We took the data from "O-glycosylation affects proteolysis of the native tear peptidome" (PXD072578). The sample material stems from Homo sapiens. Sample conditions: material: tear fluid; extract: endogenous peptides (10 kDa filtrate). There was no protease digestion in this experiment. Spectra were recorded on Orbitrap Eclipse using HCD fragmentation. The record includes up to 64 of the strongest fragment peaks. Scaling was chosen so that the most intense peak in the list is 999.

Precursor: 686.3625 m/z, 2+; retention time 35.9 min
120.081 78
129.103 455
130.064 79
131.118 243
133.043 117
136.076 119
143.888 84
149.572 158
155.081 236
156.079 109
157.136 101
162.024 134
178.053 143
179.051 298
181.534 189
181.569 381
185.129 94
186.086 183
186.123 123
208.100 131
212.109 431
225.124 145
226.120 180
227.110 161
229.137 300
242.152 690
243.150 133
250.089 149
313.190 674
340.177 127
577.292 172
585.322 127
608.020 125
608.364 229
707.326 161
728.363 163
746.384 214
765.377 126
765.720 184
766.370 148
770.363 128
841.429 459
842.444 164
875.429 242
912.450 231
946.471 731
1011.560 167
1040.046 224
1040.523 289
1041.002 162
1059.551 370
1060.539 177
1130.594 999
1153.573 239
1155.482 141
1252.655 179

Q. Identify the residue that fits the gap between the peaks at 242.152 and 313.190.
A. Observed 71.038, residue mass 71.037, matched to alanine (A).

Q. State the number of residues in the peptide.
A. Residues: 13.

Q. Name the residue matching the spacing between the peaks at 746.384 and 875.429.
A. They sit 129.045 apart, and that matches glutamate (E) (residue mass 129.043).

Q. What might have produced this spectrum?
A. IQAIAENRADAVT [99%]

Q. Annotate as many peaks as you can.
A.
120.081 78 ?
129.103 455 ?
130.064 79 ?
131.118 243 ?
133.043 117 ?
136.076 119 ?
143.888 84 ?
149.572 158 ?
155.081 236 ?
156.079 109 ?
157.136 101 ?
162.024 134 ?
178.053 143 ?
179.051 298 ?
181.534 189 ?
181.569 381 ?
185.129 94 ?
186.086 183 ?
186.123 123 ?
208.100 131 ?
212.109 431 ?
225.124 145 b2-NH3
226.120 180 ?
227.110 161 ?
229.137 300 ?
242.152 690 b2
243.150 133 ?
250.089 149 ?
313.190 674 b3
340.177 127 ?
577.292 172 ?
585.322 127 ?
608.020 125 ?
608.364 229 ?
707.326 161 ?
728.363 163 y7-H2O
746.384 214 y7
765.377 126 ?
765.720 184 ?
766.370 148 ?
770.363 128 ?
841.429 459 ?
842.444 164 ?
875.429 242 y8
912.450 231 ?
946.471 731 y9
1011.560 167 ?
1040.046 224 ?
1040.523 289 ?
1041.002 162 ?
1059.551 370 y10
1060.539 177 ?
1130.594 999 y11
1153.573 239 ?
1155.482 141 ?
1252.655 179 b12

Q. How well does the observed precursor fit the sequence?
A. The theoretical m/z is 686.3650, which gives an error of -3.6 ppm.

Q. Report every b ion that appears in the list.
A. b2, b3 and b12.

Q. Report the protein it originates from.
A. Lactotransferrin (LTF, P02788), residues 65 to 77.